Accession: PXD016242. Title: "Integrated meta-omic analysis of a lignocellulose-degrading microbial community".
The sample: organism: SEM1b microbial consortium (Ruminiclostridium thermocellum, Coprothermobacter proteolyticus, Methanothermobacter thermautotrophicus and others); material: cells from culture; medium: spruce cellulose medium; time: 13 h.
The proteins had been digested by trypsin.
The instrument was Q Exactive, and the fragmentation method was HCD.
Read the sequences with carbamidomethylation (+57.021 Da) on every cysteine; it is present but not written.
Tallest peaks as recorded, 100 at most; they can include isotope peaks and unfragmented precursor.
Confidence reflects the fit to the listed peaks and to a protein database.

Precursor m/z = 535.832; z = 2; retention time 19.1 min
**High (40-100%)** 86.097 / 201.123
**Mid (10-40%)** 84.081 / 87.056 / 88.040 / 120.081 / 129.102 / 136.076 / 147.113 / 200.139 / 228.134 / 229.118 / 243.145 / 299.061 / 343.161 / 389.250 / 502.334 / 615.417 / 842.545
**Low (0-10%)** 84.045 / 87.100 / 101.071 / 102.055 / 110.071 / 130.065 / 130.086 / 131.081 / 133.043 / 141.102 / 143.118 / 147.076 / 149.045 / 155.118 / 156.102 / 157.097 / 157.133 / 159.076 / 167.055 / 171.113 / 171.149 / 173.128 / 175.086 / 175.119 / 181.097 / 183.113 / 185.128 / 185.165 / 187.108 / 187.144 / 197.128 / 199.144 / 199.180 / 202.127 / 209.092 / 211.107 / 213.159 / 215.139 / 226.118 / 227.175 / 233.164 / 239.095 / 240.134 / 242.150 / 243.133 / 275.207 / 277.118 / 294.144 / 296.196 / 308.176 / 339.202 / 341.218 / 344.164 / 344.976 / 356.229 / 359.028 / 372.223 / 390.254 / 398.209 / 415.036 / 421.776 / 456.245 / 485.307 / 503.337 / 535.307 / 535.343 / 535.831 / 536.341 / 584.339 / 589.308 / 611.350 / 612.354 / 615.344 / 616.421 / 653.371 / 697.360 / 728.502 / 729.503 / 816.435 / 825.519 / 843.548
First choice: DLNLLTILR
Match probability: 0.65
Other contenders: DLNLLITLR (confidence 0.05); anything else (confidence 0.30)
The order of two neighbouring residues is in doubt.
Observed mass: 1069.649 Da
What each peak is (best match): 86.097 (immonium L/I); 87.056 (immonium N); 87.100 (immonium L/I isotope); 88.040 (a1); 175.119 (y1); 187.144 (internal LT-CO); 197.128 (internal LT-H2O); 199.180 (internal LL-CO); 200.139 (internal LN-CO); 201.123 (a2); 202.127 (a2 isotope); 211.107 (b2-H2O); 215.139 (internal LT); 227.175 (internal LL); 228.134 (internal LN); 229.118 (b2); 341.218 (internal LNL); 343.161 (b3); 344.164 (b3 isotope); 421.776 (y7++); 456.245 (b4); 485.307 (y4-NH3); 502.334 (y4); 503.337 (y4 isotope); 535.831 (p++); 615.417 (y5); 616.421 (y5 isotope); 728.502 (y6); 729.503 (y6 isotope); 825.519 (y7-NH3); 842.545 (y7); 843.548 (y7 isotope)